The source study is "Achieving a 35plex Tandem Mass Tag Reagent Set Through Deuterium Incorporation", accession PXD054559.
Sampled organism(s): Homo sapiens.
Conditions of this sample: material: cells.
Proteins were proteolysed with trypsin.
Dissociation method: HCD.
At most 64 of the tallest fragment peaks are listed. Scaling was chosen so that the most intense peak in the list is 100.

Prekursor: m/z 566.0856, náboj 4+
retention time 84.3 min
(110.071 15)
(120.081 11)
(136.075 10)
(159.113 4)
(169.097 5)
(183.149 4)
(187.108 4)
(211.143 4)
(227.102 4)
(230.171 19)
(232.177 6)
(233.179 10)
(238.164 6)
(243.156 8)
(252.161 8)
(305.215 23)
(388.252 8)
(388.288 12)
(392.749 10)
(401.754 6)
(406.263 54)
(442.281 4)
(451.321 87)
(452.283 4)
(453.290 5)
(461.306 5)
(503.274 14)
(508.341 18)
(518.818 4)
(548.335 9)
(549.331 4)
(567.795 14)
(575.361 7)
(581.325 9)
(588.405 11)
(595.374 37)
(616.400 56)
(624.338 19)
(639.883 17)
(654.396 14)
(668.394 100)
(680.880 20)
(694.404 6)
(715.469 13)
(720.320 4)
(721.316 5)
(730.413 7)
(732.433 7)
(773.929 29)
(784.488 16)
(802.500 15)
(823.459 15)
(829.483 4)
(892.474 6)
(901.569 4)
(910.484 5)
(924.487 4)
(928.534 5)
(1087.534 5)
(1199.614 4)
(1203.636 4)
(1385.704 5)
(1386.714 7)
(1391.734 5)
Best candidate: (+304.21)-TPLVSVLLEGPPHSGK(+304.21) with a sodium ion in place of a proton (+21.982 Da); the site is not settled, probability 90%
Protein: Vesicle-fusing ATPase (NSF, P46459)
Species: Homo sapiens
Fragment annotation: 110.071 [Imm-H]; 159.113 [internal VS-CO]; 169.097 [internal VS-H2O]; 183.149 [internal PL-CO]; 187.108 [internal VS]; 211.143 [internal PL]; 305.215 [whole tag]; 406.263 [b1]; 451.321 [y1]; 508.341 [y2]; 567.795 [y8²⁺]; 588.405 [a3]; 595.374 [y3]; 616.400 [b3]; 624.338 [y9²⁺]; 680.880 [y10²⁺]; 715.469 [b4]; 730.413 [y11²⁺]; 732.433 [y4]; 773.929 [y12²⁺]; 784.488 [b5-H2O]; 802.500 [b5]; 823.459 [y13²⁺]; 829.483 [y5]; 901.569 [b6]; 928.534 [y15²⁺]